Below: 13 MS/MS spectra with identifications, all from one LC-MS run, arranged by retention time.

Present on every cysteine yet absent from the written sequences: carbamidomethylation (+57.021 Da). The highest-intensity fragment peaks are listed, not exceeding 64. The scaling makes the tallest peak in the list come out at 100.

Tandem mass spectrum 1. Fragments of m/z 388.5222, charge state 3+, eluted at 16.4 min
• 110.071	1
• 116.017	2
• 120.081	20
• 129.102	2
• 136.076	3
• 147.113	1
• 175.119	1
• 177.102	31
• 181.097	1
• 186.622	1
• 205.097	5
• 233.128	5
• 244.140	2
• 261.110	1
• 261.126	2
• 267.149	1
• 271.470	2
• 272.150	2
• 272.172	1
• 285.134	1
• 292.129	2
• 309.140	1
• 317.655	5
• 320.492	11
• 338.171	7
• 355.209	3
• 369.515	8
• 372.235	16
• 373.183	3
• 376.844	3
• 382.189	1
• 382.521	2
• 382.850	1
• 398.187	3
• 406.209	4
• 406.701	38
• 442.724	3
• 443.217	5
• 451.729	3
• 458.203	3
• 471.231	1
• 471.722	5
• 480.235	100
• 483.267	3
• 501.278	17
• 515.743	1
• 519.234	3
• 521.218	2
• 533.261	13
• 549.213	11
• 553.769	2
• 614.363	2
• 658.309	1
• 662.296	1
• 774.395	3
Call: GFFHRSCPR (secure, 99%)
Formula: C51H74N18O12S; Intensity explained: 66%; Measured neutral mass: 1162.545 Da
Ion assignments:
- y7 2+, 480.235
- y6 2+, 406.701
- a2, 177.102
- imm. F, 120.081
- y7 3+, 320.492
- y8 3+, 369.515
- y5 2+, 338.171
- b2, 205.097
- y7-NH3 2+, 471.722
- y6-NH3 2+, 398.187
- y4, 519.234
- internal-RS, 244.140
- p-H2O 3+, 382.521
- y8 2+, 553.769
- y6 3+, 271.470
- p-NH3 3+, 382.850
- imm. H, 110.071
- y2, 272.172
- y1, 175.119
- internal-FH, 285.134
- y7-H2O 2+, 471.231
- y5-NH3, 658.309

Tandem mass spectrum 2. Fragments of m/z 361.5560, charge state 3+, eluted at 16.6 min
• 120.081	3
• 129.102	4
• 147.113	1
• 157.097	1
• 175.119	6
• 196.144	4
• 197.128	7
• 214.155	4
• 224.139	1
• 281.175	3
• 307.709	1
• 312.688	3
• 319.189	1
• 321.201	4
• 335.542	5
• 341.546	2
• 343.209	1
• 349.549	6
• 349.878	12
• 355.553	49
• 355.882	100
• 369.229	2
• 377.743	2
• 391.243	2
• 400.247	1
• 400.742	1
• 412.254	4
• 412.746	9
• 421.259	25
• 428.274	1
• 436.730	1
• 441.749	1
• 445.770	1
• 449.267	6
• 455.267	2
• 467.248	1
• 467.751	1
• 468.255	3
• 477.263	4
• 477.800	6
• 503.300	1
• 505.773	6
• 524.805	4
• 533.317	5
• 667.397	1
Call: QLSLGRPRR (secure, 99%)
Formula: C45H83N19O12; Intensity explained: 71%; Measured neutral mass: 1081.646 Da
Ion assignments:
- p-NH3 3+, 355.882
- p-H2O 3+, 355.553
- y7 2+, 421.259
- y7-NH3 2+, 412.746
- y1, 175.119
- y8 2+, 477.800
- a2, 214.155
- y7-H2O 2+, 412.254
- y5 2+, 321.201
- y5-NH3 2+, 312.688
- y7 3+, 281.175
- y6 2+, 377.743
- y6-NH3 2+, 369.229
- b2-H2O, 224.139
- b8-H2O 2+, 445.770
- y3, 428.274
- b6-H2O 2+, 319.189

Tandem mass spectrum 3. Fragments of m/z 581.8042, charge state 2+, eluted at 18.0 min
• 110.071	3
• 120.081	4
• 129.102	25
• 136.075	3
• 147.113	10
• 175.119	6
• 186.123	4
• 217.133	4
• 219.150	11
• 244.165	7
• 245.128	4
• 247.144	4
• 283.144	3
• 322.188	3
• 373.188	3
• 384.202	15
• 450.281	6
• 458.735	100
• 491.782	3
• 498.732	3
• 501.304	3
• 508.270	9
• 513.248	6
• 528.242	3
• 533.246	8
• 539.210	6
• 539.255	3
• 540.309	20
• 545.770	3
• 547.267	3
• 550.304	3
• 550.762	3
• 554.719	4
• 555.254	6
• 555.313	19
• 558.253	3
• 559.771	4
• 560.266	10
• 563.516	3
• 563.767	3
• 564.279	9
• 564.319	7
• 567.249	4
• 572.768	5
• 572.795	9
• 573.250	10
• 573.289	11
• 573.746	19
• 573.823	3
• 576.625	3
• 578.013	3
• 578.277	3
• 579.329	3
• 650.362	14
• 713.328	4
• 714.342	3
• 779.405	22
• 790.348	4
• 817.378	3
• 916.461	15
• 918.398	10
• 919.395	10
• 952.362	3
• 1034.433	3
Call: FVHEAEKFR (secure, 99%)
Formula: C54H79N15O14; Intensity explained: 47%; Measured neutral mass: 1161.594 Da
Ion assignments:
- y7 2+, 458.735
- y6, 779.405
- b3, 384.202
- y7, 916.461
- y5, 650.362
- p-NH3 2+, 573.289
- a2, 219.150
- p-H2O 2+, 572.795
- y8 2+, 508.270
- y1, 175.119
- y3, 450.281
- b4, 513.248
- b6, 713.328
- imm. F, 120.081
- b2, 247.144
- y2, 322.188
- y4, 579.329
- imm. H, 110.071

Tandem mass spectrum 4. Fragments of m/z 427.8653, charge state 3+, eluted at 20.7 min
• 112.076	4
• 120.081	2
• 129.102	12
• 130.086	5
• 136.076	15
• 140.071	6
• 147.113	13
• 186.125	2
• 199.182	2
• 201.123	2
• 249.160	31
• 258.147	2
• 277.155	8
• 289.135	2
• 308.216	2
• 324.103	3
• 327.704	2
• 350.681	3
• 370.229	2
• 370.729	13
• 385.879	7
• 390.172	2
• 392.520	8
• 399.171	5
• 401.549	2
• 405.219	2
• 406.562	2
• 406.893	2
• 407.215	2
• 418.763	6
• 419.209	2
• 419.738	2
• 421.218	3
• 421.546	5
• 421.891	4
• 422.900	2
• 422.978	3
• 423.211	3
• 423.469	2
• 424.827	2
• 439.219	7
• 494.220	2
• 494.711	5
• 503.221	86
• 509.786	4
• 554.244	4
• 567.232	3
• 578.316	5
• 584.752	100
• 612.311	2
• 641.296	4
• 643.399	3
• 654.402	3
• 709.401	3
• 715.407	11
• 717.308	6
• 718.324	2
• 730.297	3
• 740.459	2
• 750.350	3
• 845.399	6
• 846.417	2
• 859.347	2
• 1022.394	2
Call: LYCKYDYEK (secure, 99%)
Formula: C59H84N12O18S; Intensity explained: 67%; Measured neutral mass: 1280.574 Da
Ion assignments:
- y8 2+, 584.752
- y7 2+, 503.221
- a2, 249.160
- imm. Y, 136.076
- y1, 147.113
- y1-H2O, 129.102
- b2, 277.155
- y3, 439.219
- y5, 717.308
- y6, 845.399
- b7-H2O 2+, 494.711
- y1-NH3, 130.086
- y4, 554.244
- p 2+, 641.296
- internal-YC, 324.103
- y8 3+, 390.172
- y7-H2O 2+, 494.220
- y2-H2O, 258.147

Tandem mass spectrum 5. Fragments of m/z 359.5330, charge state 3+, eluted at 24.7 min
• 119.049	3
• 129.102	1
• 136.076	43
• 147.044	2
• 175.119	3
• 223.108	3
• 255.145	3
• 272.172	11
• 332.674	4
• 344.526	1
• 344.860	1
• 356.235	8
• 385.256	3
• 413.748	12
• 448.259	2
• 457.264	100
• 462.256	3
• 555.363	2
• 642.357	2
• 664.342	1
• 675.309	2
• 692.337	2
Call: YSDRGIIPR (secure, 99%)
Formula: C47H77N15O14; Intensity explained: 92%; Measured neutral mass: 1075.577 Da
Ion assignments:
- y8 2+, 457.264
- imm. Y, 136.076
- y7 2+, 413.748
- y2, 272.172
- y6 2+, 356.235
- y3, 385.256
- y1, 175.119
- y2-NH3, 255.145
- a2, 223.108
- y5, 555.363
- b6, 692.337
- y8-H2O 2+, 448.259
- b6-NH3, 675.309
- a6, 664.342

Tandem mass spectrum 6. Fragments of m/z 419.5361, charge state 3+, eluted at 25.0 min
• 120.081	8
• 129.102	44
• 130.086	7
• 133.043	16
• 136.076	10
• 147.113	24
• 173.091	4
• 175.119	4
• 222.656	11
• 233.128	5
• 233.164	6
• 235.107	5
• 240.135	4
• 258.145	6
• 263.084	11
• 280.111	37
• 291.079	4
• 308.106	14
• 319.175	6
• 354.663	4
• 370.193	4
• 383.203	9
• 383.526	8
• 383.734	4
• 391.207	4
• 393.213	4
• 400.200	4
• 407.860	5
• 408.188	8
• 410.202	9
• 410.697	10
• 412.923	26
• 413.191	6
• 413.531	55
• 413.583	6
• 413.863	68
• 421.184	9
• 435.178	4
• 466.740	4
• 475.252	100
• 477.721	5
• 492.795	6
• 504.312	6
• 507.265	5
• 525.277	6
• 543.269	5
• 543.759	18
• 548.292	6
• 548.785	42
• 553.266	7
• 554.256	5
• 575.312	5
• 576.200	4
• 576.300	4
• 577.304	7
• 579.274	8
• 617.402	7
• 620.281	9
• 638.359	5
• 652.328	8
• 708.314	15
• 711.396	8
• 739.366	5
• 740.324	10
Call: CFIKCCLQK (secure, 99%)
Formula: C53H89N15O14S3; Intensity explained: 60%; Measured neutral mass: 1255.586 Da
Ion assignments:
- y7 2+, 475.252
- p-NH3 3+, 413.863
- p-H2O 3+, 413.531
- y1-H2O, 129.102
- y8 2+, 548.785
- a2, 280.111
- y1, 147.113
- a1, 133.043
- y5, 708.314
- b2, 308.106
- y6-NH3 2+, 410.202
- b3, 421.184
- imm. F, 120.081
- y1-NH3, 130.086
- y2-NH3, 258.145
- y4, 548.292
- y5 2+, 354.663
- b6 2+, 435.178
- y7-NH3 2+, 466.740

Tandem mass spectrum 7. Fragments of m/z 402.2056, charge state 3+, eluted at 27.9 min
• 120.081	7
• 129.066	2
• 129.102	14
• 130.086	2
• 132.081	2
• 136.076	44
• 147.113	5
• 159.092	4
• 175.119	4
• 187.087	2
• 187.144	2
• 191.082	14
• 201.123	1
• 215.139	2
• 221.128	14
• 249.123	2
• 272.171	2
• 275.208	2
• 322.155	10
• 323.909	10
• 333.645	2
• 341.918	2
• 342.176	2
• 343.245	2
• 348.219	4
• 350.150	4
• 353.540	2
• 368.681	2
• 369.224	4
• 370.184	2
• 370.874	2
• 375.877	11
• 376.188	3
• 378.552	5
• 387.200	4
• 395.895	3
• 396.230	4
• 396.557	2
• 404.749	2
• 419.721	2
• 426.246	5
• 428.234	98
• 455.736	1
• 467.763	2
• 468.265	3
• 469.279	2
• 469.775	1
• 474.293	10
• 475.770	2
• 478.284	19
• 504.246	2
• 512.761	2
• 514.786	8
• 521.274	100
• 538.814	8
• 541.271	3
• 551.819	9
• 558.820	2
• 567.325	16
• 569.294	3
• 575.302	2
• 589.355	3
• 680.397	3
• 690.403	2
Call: YWCRLGPPR (secure, 99%)
Formula: C55H81N17O12S; Intensity explained: 56%; Measured neutral mass: 1203.595 Da
Ion assignments:
- y8 2+, 521.274
- y7 2+, 428.234
- imm. Y, 136.076
- a2, 322.155
- y4, 426.246
- y1, 175.119
- imm. W, 159.092
- y6 2+, 348.219
- y3, 369.224
- b2, 350.150
- y8-NH3 2+, 512.761
- y7-NH3 2+, 419.721
- b4 2+, 333.645
- y2, 272.171

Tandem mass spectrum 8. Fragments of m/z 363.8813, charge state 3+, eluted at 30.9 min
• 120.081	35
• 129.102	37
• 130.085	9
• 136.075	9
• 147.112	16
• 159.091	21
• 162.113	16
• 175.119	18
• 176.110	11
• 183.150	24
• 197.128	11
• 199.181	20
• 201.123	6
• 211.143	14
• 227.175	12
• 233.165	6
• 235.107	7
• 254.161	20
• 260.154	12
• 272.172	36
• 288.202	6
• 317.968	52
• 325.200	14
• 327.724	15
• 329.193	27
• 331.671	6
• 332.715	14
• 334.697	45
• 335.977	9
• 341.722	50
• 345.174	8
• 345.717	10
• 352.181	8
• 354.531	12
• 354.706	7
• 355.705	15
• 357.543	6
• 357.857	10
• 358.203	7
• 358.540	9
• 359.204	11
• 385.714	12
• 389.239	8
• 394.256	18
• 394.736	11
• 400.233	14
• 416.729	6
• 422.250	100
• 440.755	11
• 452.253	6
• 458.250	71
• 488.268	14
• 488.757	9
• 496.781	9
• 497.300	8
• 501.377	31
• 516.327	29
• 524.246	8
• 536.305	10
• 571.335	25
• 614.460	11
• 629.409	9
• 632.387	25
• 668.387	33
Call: RPPAPLWPR (secure, 99%)
Formula: C52H80N16O10; Intensity explained: 38%; Measured neutral mass: 1088.622 Da
Ion assignments:
- b4, 422.250
- y3, 458.250
- y5 2+, 334.697
- y2, 272.172
- y5, 668.387
- b6, 632.387
- y4, 571.335
- imm. W, 159.091
- b2, 254.161
- a4, 394.256
- y1, 175.119
- b5 2+, 260.154
- b3 2+, 176.110
- p-NH3 3+, 358.203

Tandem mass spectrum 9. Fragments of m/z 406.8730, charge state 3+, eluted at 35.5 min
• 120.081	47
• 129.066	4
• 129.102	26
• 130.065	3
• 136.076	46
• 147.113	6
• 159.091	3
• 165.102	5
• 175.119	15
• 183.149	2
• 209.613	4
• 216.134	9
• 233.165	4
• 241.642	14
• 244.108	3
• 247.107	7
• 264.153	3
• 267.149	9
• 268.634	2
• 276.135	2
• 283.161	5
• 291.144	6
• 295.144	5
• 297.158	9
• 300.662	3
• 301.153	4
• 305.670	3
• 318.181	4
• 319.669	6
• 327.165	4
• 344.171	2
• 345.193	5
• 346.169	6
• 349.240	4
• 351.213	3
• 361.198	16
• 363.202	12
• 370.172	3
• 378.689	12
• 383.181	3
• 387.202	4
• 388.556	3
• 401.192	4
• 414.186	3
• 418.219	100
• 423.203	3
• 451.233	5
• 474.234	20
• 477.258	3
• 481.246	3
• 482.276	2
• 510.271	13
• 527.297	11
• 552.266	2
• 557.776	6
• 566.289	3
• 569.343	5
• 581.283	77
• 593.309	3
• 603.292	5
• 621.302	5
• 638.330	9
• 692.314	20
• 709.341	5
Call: SKFFQYGWR (secure, 99%)
Formula: C60H79N15O13; Intensity explained: 68%; Measured neutral mass: 1217.597 Da
Ion assignments:
- y3, 418.219
- y4, 581.283
- imm. F, 120.081
- imm. Y, 136.076
- y5-NH3, 692.314
- y2, 361.198
- y1, 175.119
- b4, 510.271
- b3, 363.202
- b2, 216.134
- b5, 638.330
- internal-FF-CO, 267.149
- b5 2+, 319.669
- y8-NH3 2+, 557.776
- y4 2+, 291.144
- b3-H2O, 345.193
- y5, 709.341
- internal-FF, 295.144
- b5-NH3, 621.302
- y3 2+, 209.613
- internal-FFQ, 423.203
- imm. W, 159.091
- internal-GW, 244.108
- y8 2+, 566.289
- y2-NH3, 344.171
- internal-FQ, 276.135
- a4, 482.276

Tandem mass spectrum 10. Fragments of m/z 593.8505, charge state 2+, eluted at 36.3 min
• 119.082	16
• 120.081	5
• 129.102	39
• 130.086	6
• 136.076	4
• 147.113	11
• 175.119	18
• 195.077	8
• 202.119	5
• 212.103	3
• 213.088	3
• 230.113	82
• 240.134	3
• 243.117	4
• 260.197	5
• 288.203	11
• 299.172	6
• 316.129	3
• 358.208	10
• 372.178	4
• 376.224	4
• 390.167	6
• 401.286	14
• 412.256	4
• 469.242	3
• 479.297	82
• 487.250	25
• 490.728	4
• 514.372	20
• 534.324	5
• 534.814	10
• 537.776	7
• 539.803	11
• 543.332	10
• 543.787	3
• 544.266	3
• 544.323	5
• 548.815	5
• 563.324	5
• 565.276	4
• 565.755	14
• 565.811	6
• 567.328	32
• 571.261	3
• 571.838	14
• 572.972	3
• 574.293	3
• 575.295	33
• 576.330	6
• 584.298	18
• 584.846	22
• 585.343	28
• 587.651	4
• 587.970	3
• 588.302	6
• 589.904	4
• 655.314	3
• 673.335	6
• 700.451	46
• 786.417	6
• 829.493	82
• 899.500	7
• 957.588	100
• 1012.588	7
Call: TQKEWLIIR (secure, 99%)
Formula: C55H91N15O14; Intensity explained: 66%; Measured neutral mass: 1185.686 Da
Ion assignments:
- y7, 957.588
- y6, 829.493
- b2, 230.113
- y7 2+, 479.297
- y5, 700.451
- p-NH3 2+, 585.343
- b4, 487.250
- p-H2O 2+, 584.846
- y4, 514.372
- y1, 175.119
- y3, 401.286
- y2, 288.203
- y8-NH3 2+, 534.814
- b3, 358.208
- y8 2+, 543.332
- b7, 899.500
- b8, 1012.588
- b6, 786.417
- b5, 673.335
- y8-H2O 2+, 534.324
- a2, 202.119
- b2-H2O, 212.103
- b2-NH3, 213.088
- b5-H2O, 655.314
- internal-EW, 316.129
- b4-H2O, 469.242

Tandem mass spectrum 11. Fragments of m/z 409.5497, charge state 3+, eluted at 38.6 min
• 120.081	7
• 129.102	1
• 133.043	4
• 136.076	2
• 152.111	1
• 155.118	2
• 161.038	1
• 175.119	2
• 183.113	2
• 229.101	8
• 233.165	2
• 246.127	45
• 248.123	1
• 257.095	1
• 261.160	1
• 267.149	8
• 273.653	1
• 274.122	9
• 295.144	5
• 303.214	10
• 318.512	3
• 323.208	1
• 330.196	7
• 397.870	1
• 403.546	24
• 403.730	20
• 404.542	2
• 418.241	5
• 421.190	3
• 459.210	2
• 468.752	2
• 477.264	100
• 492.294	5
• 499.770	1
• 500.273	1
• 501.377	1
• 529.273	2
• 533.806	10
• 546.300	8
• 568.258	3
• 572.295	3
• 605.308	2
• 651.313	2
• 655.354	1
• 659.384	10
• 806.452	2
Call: CIFFLQDKR (secure, 99%)
Formula: C56H87N15O14S; Intensity explained: 87%; Measured neutral mass: 1225.627 Da
Ion assignments:
- y7 2+, 477.264
- a2, 246.127
- p-H2O 3+, 403.546
- y6 2+, 403.730
- y2, 303.214
- y5, 659.384
- y8 2+, 533.806
- b2, 274.122
- y4, 546.300
- internal-FF-CO, 267.149
- y5 2+, 330.196
- imm. F, 120.081
- internal-FF, 295.144
- y3, 418.241
- a1, 133.043
- b3, 421.190
- y7 3+, 318.512
- b4, 568.258
- y7-NH3 2+, 468.752
- y1, 175.119
- y6, 806.452
- internal-IF-CO, 233.165
- y4-NH3, 529.273
- y2 2+, 152.111
- internal-IF, 261.160
- y4 2+, 273.653

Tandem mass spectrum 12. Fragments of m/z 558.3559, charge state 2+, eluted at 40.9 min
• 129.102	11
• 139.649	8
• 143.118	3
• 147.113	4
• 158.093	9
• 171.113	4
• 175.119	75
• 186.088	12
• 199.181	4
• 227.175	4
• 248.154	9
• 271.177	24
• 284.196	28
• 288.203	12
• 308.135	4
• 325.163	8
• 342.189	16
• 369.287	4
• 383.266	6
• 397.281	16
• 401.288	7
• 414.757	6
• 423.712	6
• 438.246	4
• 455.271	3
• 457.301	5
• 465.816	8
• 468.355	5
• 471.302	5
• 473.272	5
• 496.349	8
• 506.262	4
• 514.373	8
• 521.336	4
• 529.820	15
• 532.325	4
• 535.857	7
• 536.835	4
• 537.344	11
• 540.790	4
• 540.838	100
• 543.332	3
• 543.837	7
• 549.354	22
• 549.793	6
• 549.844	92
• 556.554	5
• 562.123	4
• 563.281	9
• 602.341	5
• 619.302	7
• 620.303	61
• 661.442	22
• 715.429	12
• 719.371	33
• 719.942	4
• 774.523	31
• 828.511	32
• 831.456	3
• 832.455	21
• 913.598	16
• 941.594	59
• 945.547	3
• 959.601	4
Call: GQRIFLILR (secure, 99%)
Formula: C52H90N16O11; Intensity explained: 53%; Measured neutral mass: 1114.697 Da
Ion assignments:
- p-NH3 2+, 549.844
- y1, 175.119
- b8, 941.594
- b7, 828.511
- y6, 774.523
- y2-NH3, 271.177
- p-H2O 2+, 549.354
- y5, 661.442
- b3, 342.189
- y7-NH3, 913.598
- y2, 288.203
- b6, 715.429
- b2, 186.088
- a2, 158.093
- b3-NH3, 325.163
- y7 2+, 465.816
- y4, 514.373
- y3, 401.288
- b7 2+, 414.757
- y7-NH3 2+, 457.301
- b8 2+, 471.302
- b5, 602.341
- internal-LI, 227.175
- b4-NH3, 438.246
- y8-NH3 2+, 521.336
- internal-LI-CO, 199.181
- b4, 455.271

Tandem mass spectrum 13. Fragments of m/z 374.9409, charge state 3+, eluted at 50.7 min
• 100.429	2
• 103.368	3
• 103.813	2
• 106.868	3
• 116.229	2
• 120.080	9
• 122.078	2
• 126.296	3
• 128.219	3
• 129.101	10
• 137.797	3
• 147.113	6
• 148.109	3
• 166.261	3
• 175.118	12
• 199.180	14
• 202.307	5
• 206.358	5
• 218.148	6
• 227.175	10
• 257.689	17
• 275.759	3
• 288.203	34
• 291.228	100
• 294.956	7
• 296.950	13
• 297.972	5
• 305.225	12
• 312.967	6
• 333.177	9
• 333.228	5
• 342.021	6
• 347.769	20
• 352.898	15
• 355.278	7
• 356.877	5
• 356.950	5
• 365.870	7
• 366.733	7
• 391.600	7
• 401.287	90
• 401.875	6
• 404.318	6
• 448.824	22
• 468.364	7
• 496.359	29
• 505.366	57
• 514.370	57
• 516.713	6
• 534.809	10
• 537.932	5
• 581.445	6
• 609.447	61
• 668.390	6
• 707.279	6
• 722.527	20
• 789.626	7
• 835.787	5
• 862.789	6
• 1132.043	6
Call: LLRLIILIR (secure, 99%)
Formula: C54H103N15O10; Intensity explained: 55%; Measured neutral mass: 1121.801 Da
Ion assignments:
- y3, 401.287
- b5, 609.447
- y4, 514.370
- y8 2+, 505.366
- y2, 288.203
- b4, 496.359
- y7 2+, 448.824
- b6, 722.527
- y4 2+, 257.689
- a2, 199.180
- b5 2+, 305.225
- y1, 175.118
- b2, 227.175
- a4, 468.364
- a3, 355.278

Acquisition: Experimental condition: run type: standard. How were the ions fragmented? By HCD. The sample consists of synthetic peptides.